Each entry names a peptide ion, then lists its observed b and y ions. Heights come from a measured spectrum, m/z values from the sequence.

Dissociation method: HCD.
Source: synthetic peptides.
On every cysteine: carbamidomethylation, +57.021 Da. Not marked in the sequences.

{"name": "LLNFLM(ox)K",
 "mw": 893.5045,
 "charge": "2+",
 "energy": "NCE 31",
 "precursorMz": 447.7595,
 "moz": [668.344, 227.175, 294.148, 781.428, 407.232, 554.301, 147.113, 341.218, 488.287, 391.217, 334.675],
 "rel": [1000, 447, 438, 354, 265, 232, 101, 68, 55, 46, 8],
 "ann": ["y5", "b2", "y2", "y6", "y3", "y4", "y1", "b3", "b4", "y6^2", "y5^2"]}

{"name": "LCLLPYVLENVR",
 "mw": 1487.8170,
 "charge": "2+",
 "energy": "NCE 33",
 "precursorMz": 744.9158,
 "moz": [989.541, 274.122, 387.206, 1215.710, 1102.625, 175.119, 630.357, 892.489, 729.425, 388.230, 495.274, 517.273, 274.187, 500.290],
 "rel": [1000, 435, 323, 153, 137, 74, 58, 44, 41, 33, 27, 24, 22, 7],
 "ann": ["y8", "b2", "b3", "y10", "y9", "y1", "y5", "y7", "y6", "y3", "y8^2", "y4", "y2", "b4"]}

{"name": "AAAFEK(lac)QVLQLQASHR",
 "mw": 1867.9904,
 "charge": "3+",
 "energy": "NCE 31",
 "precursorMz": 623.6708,
 "moz": [143.081, 839.448, 598.306, 711.390, 214.119, 952.532, 470.247, 690.391, 399.210, 175.119, 754.913, 1051.601, 863.965, 828.447, 1179.659, 917.473, 590.333, 361.187, 356.198, 818.404, 899.484, 476.770, 1030.557, 409.706, 420.228, 526.304, 490.230, 299.656, 735.901, 1379.775, 345.676, 1271.699, 1399.758],
 "rel": [1000, 511, 421, 411, 383, 372, 347, 271, 260, 260, 218, 212, 197, 160, 158, 119, 96, 79, 60, 51, 48, 46, 45, 39, 38, 34, 25, 23, 12, 11, 9, 5, 3],
 "ann": ["b2", "y7", "y5", "y6", "b3", "y8", "y4", "y11^2", "y3", "y1", "y12^2", "y9", "y14^2", "y13^2", "y10", "b8", "y10^2", "b4", "y6^2", "b7", "y15^2", "y8^2", "b9", "b7^2", "y7^2", "y9^2", "b5", "y5^2", "b13^2", "y11", "b6^2", "b11", "b12"]}